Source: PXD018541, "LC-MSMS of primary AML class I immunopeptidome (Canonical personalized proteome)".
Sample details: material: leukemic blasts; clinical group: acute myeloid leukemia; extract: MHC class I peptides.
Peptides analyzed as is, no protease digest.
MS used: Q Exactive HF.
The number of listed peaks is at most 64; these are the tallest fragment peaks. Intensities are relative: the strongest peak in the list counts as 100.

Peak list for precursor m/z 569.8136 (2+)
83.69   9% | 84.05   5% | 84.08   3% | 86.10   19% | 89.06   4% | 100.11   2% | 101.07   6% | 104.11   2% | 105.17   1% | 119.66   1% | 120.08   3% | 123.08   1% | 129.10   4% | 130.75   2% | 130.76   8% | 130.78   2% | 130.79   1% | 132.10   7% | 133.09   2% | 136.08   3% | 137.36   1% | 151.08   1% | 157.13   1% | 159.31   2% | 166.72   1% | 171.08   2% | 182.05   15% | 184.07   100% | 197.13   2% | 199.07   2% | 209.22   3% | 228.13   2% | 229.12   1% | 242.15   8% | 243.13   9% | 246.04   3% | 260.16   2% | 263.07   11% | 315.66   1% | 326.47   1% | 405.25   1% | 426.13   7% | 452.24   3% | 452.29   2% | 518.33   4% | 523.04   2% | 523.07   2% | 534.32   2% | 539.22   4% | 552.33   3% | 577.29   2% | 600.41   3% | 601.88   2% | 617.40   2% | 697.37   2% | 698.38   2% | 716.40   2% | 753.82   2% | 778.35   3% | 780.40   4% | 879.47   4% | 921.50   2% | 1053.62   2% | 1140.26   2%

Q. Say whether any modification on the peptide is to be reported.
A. Yes. The peptide carries the following: oxidation on M2.

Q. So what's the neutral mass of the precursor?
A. (m/z − 1.00728) × 2 = 1137.613 Da.

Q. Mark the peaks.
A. 132.10: y1 +L | 260.16: y2 +Q | 600.41: y5 +KLV | 263.07: b2 +DM(ox) | 426.13: b3 +Y | 539.22: b4 +L | 780.40: b6 +KL | 879.47: b7 +V | 242.15: y2-H2O | 243.13: y2-NH3 | 199.07: b2-CH4SO | 716.40: b6-CH4SO | 405.25: YLK internal | 518.33: YLKL internal | 84.05: immonium Q-NH3 | 84.08: immonium K-NH3 | 86.10: immonium L/I | 101.07: immonium Q | 136.08: immonium Y

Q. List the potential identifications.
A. DM(ox)YLKLVQL, 99%

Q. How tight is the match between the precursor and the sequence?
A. Calculation gives m/z 569.8125, hence an error of +2.0 ppm.

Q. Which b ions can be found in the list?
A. b2, b3, b4, b6 and b7.